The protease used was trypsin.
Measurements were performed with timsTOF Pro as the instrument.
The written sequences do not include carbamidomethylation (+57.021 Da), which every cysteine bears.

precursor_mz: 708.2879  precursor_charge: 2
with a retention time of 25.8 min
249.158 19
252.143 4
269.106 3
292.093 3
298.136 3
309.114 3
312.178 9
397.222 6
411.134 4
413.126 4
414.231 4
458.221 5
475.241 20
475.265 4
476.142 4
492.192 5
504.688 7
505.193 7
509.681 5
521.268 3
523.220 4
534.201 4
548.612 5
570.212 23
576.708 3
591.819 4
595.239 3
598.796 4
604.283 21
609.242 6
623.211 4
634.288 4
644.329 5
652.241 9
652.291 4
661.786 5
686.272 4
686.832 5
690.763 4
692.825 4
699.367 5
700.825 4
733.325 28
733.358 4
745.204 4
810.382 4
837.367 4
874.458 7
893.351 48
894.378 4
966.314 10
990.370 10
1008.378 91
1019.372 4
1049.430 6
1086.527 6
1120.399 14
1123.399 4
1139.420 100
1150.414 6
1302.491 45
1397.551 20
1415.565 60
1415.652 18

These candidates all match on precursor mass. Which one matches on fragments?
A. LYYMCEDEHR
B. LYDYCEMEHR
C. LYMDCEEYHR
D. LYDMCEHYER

C, namely LYMDCEEYHR.

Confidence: secure, 99%
Fragment annotation:
312.18,y2
475.24,y3
604.28,y4
733.33,y5
893.35,y6
1008.38,y7
504.69,y7++
1139.42,y8
570.21,y8++
1302.49,y9
523.22,b4
458.22,y3-NH3
990.37,y7-H2O
249.16,a2
1415.57,parent
505.19,y7++ 13C